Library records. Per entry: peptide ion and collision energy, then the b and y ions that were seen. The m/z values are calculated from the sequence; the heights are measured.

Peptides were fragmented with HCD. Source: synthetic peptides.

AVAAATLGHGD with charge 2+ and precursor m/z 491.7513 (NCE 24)
134.045 132 y1
171.113 657 b2
242.150 387 b3
313.187 197 b4
328.125 72 y3
335.661 30 y7(2+)
371.180 41 y8(2+)
384.224 109 b5
385.147 136 y4
406.698 128 y9(2+)
456.233 48 y10(2+)
485.272 25 b6
498.231 131 y5
599.278 334 y6
670.315 424 y7
741.353 387 y8
812.390 999 y9

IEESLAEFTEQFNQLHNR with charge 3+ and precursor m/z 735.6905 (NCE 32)
175.119 126 y1
243.134 999 b2
289.162 191 y2
372.177 61 b3
391.207 133 y6(2+)
426.221 255 y3
459.209 46 b4
539.305 156 y4
593.292 71 y9(2+)
643.815 30 y10(2+)
667.363 86 y5
717.350 146 y11(2+)
781.406 213 y6
781.871 67 y12(2+)
817.390 192 y13(2+)
873.932 67 y14(2+)
917.448 66 y15(2+)
928.475 212 y7
981.969 104 y16(2+)
1056.533 130 y8
1185.576 128 y9
1286.624 123 y10
1433.692 93 y11
1562.735 42 y12

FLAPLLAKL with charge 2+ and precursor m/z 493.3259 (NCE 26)
132.102 20 y1
260.197 66 y2
261.160 730 b2
279.205 5 y5(2+)
327.731 201 y6(2+)
331.234 61 y3
332.197 213 b3
363.250 146 y7(2+)
419.792 5 y8(2+)
444.318 56 y4
542.334 11 b5
557.402 46 y5
654.455 709 y6
725.492 999 y7
838.576 124 y8
854.550 5 b8

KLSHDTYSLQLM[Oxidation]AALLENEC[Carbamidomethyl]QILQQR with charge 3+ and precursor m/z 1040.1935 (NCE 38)
175.119 703 y1
303.178 544 y2
431.236 877 y3
466.277 174 b4
466.727 220 b8(2+)
523.269 287 b9(2+)
544.320 999 y4
581.304 257 b5
587.299 993 b10(2+)
643.841 612 b11(2+)
657.404 463 y5
682.352 95 b6
717.358 396 b12(2+)
752.877 146 b13(2+)
785.463 329 y6
788.395 118 b14(2+)
845.415 257 b7
932.447 340 b8
945.493 665 y7
1045.531 522 b9
1074.536 295 y8
1173.590 552 b10
1188.579 756 y9
1286.674 202 b11
1317.622 820 y10
1430.706 726 y11
1433.709 87 b12
1543.790 346 y12
1614.827 121 y13
1685.864 128 y14

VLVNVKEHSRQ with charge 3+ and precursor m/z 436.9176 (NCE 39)
147.076 135 y1
213.160 963 b2
264.138 145 y4(2+)
303.178 140 y2
312.228 9 b3
390.210 495 y3
392.707 618 y6(2+)
442.241 246 y7(2+)
499.262 281 y8(2+)
527.268 999 y4
548.797 153 y9(2+)
605.339 27 y10(2+)
656.311 966 y5
784.406 817 y6
883.474 226 y7
997.517 224 y8
1096.586 11 y9